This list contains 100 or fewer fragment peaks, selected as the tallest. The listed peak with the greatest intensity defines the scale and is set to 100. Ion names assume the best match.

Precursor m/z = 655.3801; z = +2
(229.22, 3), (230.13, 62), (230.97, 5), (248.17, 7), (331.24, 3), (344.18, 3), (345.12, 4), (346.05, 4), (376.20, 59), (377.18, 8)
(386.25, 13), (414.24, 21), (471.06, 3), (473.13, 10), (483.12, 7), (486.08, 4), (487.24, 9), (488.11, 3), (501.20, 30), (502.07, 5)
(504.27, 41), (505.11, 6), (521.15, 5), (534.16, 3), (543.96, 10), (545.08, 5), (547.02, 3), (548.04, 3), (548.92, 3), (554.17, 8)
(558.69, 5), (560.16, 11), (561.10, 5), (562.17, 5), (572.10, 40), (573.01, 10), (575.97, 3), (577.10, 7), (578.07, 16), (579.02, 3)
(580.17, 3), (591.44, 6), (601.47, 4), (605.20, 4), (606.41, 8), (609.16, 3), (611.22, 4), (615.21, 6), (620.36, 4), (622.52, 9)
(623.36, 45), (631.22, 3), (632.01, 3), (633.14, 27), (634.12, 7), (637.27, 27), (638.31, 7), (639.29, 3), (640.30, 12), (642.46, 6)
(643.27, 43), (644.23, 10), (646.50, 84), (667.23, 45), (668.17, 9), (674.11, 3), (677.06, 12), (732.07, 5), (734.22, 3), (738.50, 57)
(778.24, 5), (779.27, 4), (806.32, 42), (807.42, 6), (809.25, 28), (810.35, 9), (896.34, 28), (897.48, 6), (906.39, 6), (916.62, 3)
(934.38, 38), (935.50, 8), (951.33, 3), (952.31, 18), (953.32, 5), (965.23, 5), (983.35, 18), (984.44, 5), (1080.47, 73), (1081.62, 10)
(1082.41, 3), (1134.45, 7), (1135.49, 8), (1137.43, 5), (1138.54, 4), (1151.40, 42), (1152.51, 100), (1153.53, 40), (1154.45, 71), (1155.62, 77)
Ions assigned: {"y1 +K(+229.16)": 376.20, "y2 +Q": 504.27, "y3 +Y": 667.23, "y4 +A": 738.50, "y5 +A": 809.25, "y6 +S": 896.34, "y7 +S": 983.35, "b2 +(+229.16)-PS": 414.24, "b3 +S": 501.20, "b4 +A": 572.10, "b5 +A": 643.27, "b6 +Y": 806.32, "b7 +Q": 934.38, "y2-NH3": 487.24, "b4-H2O": 554.17, "a2": 386.25, "a3": 473.13, "prec-H2O++": 646.50, "y1 iso1": 377.18, "y2-NH3 iso1": 488.11, "b3 iso1": 502.07, "y2 iso1": 505.11, "b4 iso1": 573.01, "b5 iso1": 644.23, "y3 iso1": 668.17, "b6 iso1": 807.42, "y5 iso1": 810.35, "y6 iso1": 897.48, "b7 iso1": 935.50, "y7 iso1": 984.44}
Best candidate: (+229.16)-PSSAAYQK(+229.16)
Chance of being right: 99%
PTMs: a TMT 6/10/11-plex tag on the N-terminus and a TMT 6/10/11-plex tag on K8; Chemical formula: C53[13C]8H98N12[15N]2O17; Mass error: +1.0 ppm; Share of listed intensity explained: 44%; Cleavages seen: 7 of 7; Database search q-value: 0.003; Organism: Homo sapiens; Observed mass: 1308.746 Da; Order not shown by the fragments: none

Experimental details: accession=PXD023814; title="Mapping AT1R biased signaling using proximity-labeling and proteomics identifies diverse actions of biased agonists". Sampled organism(s): Homo sapiens. Sample details: material: cells (streptavidin-enriched proximity-labeled proteins); genotype: doxycycline-inducible AT1R-APEX overexpression; extract: biotin-streptavidin enrichment; method: TMT multiplexed labeling, Orbitrap. Enzyme: trypsin. Fragmentation technique: CID. Fragment tolerance: 0.5 m/z.